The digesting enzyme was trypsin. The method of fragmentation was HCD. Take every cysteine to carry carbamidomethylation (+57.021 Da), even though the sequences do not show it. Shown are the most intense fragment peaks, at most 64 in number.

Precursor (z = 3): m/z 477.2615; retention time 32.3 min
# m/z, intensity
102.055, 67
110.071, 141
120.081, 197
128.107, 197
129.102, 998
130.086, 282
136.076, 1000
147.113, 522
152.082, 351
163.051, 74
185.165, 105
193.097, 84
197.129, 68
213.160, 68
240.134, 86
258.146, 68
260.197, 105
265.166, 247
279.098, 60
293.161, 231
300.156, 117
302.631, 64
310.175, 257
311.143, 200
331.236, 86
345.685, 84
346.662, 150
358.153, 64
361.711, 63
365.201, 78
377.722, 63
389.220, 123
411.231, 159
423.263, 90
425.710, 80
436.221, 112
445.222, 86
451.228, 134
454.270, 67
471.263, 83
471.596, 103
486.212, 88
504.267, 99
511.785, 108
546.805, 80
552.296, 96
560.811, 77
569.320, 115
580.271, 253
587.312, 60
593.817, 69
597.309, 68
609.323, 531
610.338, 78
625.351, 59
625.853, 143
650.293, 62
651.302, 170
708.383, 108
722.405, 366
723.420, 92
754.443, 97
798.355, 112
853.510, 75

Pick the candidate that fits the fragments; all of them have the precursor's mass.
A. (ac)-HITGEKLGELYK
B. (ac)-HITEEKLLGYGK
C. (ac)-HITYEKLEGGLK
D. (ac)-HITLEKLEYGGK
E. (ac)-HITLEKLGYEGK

Answer: A

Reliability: 99%
Interpreted peaks: 147.11 -> y1 | 310.18 -> y2 | 423.26 -> y3 | 552.30 -> y4 | 609.32 -> y5 | 722.41 -> y6 | 361.71 -> y6^2 | 569.32 -> y10^2 | 625.85 -> y11^2 | 293.16 -> b2 | 451.23 -> b4 | 580.27 -> b5 | 411.23 -> b7^2 | 504.27 -> b9^2 | 560.81 -> b10^2 | 129.10 -> y1-H2O | 130.09 -> y1-NH3 | 345.69 -> b6-H2O^2 | 152.08 -> a1 | 265.17 -> a2 | 471.26 -> prec-H2O^3 | 240.13 -> int. EK-H2O | 258.15 -> int. EK | 300.16 -> int. LGE | 102.06 -> imm E | 110.07 -> imm H | 136.08 -> imm Y | 471.60 -> prec-H2O^3+i